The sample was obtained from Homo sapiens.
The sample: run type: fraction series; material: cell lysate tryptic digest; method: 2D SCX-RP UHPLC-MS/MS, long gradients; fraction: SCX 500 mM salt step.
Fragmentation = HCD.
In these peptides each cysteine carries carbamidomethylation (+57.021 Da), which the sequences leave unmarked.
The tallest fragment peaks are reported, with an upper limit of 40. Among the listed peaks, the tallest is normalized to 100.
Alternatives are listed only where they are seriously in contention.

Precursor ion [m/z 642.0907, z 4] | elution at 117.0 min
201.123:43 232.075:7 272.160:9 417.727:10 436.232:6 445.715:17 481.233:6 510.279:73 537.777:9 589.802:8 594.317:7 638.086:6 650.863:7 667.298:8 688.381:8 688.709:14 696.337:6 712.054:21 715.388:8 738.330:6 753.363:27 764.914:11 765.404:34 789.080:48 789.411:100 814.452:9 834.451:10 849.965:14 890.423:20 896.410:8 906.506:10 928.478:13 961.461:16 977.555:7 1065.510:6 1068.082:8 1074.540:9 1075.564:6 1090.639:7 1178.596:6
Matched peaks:
  201.123 b2
  232.075 int(AC)
  272.160 b3
  445.715 y8²⁺
  481.233 y9²⁺
  510.279 y4
  537.777 y10²⁺
  594.317 y11²⁺
  650.863 y12²⁺
  688.381 y20³⁺
  688.709 y20³⁺ 13C
  696.337 y6
  712.054 y21³⁺
  715.388 y13²⁺
  753.363 y7
  764.914 y14²⁺
  765.404 y22³⁺
  789.080 y23³⁺
  789.411 y23³⁺ 13C
  814.452 y15²⁺
  849.965 y16²⁺
  890.423 y8
  906.506 y17²⁺
  961.461 y9
  1074.540 y10
ID: SLACAGGHLAVVELLLAHGADPTHR (99%)
Chemical formula: C111H181N35O33S
Error: +2.1 ppm
Matched intensity: 82%
Observed mass: 2564.334 Da